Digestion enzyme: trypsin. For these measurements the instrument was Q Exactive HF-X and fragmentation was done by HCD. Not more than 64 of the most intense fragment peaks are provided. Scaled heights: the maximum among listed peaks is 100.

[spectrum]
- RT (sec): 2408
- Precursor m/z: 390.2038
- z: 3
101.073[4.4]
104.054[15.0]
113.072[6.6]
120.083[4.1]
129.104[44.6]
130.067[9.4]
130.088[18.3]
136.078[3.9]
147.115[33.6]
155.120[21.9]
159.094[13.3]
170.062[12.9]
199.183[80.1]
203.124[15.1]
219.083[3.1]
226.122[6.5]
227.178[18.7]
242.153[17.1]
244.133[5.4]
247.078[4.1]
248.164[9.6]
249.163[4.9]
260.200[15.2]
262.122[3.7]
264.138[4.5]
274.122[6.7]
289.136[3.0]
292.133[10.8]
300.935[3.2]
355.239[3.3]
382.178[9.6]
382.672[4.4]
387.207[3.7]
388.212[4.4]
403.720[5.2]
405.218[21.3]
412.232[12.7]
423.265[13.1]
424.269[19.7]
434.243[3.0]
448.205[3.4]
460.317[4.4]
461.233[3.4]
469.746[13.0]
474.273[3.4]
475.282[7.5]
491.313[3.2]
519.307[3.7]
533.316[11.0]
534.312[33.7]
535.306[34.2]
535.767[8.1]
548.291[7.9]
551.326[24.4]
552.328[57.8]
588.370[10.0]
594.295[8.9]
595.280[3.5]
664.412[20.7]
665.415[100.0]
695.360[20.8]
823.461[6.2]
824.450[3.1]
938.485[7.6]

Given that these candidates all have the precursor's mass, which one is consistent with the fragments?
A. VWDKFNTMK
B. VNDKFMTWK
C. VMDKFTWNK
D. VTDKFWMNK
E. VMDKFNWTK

Choose E, VMDKFNWTK.

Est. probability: 99%
Fragment matches: imm M 104.05; imm F 120.08; y_1-H2O 129.10; y_1-NH3 130.09; y_1 147.12; imm W 159.09; a_2 203.12; y_2 248.16; y_6-NH3^2+ 403.72; y_6^2+ 412.23; y_3 434.24; internal-FNW 448.21; y_7-NH3^2+ 461.23; y_7^2+ 469.75; y_4 548.29; y_5 695.36; y_6 823.46; y_7 938.49